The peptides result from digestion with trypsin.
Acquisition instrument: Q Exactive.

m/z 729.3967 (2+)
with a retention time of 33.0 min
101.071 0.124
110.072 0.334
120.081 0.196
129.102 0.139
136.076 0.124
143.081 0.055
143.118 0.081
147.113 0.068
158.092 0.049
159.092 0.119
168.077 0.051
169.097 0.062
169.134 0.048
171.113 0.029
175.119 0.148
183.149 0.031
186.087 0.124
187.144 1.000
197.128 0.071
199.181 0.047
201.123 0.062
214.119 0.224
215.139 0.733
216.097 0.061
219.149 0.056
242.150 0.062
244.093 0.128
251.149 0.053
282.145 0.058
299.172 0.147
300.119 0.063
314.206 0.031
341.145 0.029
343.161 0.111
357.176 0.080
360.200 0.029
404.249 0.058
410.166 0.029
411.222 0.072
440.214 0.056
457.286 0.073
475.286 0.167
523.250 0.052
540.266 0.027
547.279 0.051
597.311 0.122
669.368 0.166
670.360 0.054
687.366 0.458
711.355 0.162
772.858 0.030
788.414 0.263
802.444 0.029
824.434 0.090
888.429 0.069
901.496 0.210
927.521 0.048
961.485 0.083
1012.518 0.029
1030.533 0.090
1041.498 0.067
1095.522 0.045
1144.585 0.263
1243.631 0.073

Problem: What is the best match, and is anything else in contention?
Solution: TLVNELTPDAGSIK, high

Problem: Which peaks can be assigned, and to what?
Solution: 129.102 y_1-H2O, 147.113 y_1, 187.144 a_2, 197.128 b_2-H2O, 201.123 internal SI, 214.119 internal VN, 215.139 b_2, 216.097 internal AGS, 244.093 internal NE, 314.206 b_3, 341.145 internal PDAG, 343.161 internal VNE, 357.176 internal NEL, 404.249 y_4, 411.222 b_4-NH3, 475.286 y_5, 540.266 b_5-NH3, 670.360 y_13-NH3^2, 687.366 y_7, 788.414 y_8, 901.496 y_9, 1012.518 y_10-H2O, 1030.533 y_10, 1144.585 y_11

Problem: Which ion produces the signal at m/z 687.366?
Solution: m/z: 687.366 | Ion: y_7 | Description: the last 7 residues (PDAGSIK), charge 1+

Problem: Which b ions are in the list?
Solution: b2 and b3.